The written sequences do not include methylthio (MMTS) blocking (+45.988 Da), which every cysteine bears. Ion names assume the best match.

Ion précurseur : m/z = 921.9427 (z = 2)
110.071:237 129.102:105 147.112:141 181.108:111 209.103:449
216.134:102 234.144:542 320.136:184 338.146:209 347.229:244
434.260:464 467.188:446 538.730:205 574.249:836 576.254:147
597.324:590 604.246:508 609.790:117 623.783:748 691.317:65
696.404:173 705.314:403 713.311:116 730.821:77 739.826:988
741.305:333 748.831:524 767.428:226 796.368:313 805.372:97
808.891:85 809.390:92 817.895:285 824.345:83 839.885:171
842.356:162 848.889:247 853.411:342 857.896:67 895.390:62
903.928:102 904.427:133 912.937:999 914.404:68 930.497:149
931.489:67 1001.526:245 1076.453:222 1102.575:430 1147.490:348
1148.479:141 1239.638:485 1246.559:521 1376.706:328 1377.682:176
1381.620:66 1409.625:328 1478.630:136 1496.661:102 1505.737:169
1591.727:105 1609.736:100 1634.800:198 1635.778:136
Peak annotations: {"147.112": "y(1) +K", "234.144": "y(2) +S", "347.229": "y(3) +L", "434.260": "y(4) +S", "597.324": "y(5) +Y", "767.428": "y(7) +AV", "930.497": "y(8) +Y", "1001.526": "y(9) +A", "1102.575": "y(10) +T", "1239.638": "y(11) +H", "1376.706": "y(12) +H", "1505.737": "y(13) +E", "817.895": "y(14)++ +E", "853.411": "y(15)++ +A", "209.103": "b(2) +HA", "338.146": "b(3) +E", "467.188": "b(4) +E", "604.246": "b(5) +H", "741.305": "b(6) +H", "842.356": "b(7) +T", "1076.453": "b(9) +AY", "538.730": "b(9)++", "1147.490": "b(10) +A", "574.249": "b(10)++", "1246.559": "b(11) +V", "623.783": "b(11)++", "1409.625": "b(12) +Y", "705.314": "b(12)++", "1496.661": "b(13) +S", "748.831": "b(13)++", "1609.736": "b(14) +L", "805.372": "b(14)++", "848.889": "b(15)++ +S", "129.102": "y(1)-H2O", "216.134": "y(2)-H2O", "808.891": "y(14)-H2O++", "320.136": "b(3)-H2O", "824.345": "b(7)-H2O", "1478.630": "b(13)-H2O", "739.826": "b(13)-H2O++", "1591.727": "b(14)-H2O", "796.368": "b(14)-H2O++", "839.885": "b(15)-H2O++", "181.108": "a(2)", "576.254": "a(5)", "713.311": "a(6)", "1381.620": "a(12)", "912.937": "precursor-H2O++", "110.071": "immonium H", "809.390": "y(14)-H2O++ M+1"}
Candidate: HAEEHHTAYAVYSLSK (secure)
Mods: none | Intensity explained: 91% | Bond coverage: 15 of 15 | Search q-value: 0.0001 | Protein match: Murinoglobulin-1 (Mug1, Q03626) | Observed mass: 1841.871 Da | Order not shown by the fragments: none

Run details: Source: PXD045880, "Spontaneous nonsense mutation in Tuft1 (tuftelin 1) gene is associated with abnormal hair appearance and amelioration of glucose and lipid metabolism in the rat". Origin (species): Rattus norvegicus. Experimental condition: strain: BXH6 recombinant inbred; material: liver; genotype: Tuft1 nonsense mutant. Digestion: trypsin. The spectra come from Orbitrap Exploris 480, and fragmentation was by HCD.